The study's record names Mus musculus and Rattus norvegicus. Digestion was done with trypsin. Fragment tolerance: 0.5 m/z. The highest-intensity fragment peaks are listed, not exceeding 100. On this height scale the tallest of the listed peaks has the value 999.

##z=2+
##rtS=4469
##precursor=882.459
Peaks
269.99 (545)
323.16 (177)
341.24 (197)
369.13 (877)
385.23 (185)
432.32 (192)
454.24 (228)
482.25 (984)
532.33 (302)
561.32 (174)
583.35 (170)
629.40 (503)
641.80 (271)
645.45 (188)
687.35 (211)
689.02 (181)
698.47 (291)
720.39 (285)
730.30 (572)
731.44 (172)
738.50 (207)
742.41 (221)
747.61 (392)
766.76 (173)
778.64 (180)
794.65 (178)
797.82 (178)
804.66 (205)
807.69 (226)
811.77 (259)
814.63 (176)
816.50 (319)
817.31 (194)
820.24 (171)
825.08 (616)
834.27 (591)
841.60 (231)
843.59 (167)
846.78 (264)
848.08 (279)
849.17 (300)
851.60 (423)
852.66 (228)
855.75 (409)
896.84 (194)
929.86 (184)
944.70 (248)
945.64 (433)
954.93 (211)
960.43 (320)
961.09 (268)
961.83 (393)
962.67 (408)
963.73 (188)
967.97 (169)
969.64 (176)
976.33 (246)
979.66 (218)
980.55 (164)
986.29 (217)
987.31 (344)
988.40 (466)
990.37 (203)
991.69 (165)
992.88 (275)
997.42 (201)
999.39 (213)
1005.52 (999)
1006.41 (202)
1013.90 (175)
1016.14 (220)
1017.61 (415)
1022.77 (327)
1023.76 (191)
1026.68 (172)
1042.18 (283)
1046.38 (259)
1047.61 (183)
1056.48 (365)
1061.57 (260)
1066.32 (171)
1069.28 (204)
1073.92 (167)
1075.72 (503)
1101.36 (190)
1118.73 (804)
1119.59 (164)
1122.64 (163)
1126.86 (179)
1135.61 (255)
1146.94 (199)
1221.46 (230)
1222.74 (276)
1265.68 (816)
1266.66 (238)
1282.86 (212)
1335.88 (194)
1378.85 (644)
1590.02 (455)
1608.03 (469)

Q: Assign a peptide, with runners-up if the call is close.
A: (+27.99)-SPGVLFLQFGEETRR, very likely, 90%

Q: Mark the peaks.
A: 269.99 (b3), 341.24 (a4), 369.13 (b4), 432.32 (y3), 454.24 (a5), 482.25 (b5), 561.32 (y4), 629.40 (b6), 698.47 (y11 2+), 742.41 (b7), 747.61 (y6), 825.08 (y14 2+), 1017.61 (b9), 1022.77 (y8), 1023.76 (y8 M+1), 1135.61 (y9), 1282.86 (y10), 1590.02 (b14)

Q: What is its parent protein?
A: SRC kinase signaling inhibitor 1 (Srcin1, Q9QWI6, Mus musculus), residues 247 to 261 (other genes whose proteins hold it: 2).